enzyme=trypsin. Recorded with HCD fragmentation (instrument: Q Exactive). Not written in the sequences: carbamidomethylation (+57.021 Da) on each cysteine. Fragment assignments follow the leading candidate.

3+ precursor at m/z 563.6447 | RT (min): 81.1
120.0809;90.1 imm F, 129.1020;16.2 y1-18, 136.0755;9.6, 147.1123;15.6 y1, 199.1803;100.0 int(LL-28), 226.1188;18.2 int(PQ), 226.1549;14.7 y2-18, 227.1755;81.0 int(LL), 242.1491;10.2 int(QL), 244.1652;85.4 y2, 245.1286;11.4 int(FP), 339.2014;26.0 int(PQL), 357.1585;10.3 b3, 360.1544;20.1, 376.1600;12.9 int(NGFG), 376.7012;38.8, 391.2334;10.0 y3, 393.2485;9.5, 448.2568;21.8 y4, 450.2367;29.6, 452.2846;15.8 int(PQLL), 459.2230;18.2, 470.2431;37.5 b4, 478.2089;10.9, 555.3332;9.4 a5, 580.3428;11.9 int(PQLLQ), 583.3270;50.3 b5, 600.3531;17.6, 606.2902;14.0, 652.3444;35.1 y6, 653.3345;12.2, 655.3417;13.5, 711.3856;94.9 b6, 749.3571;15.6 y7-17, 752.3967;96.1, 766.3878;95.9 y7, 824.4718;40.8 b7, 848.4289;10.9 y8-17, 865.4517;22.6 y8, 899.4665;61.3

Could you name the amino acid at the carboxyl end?
K, lysine.

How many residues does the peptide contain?
It has 15 residues.

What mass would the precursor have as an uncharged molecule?
Computed: 1687.912 Da. Method: (m/z − 1.00728) × 3.

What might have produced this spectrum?
MPQLLQIVNGFGFPK, 99%

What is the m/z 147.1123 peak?
At m/z 147.1123 the ion is y1, which denotes the last residue (K), charge 1+.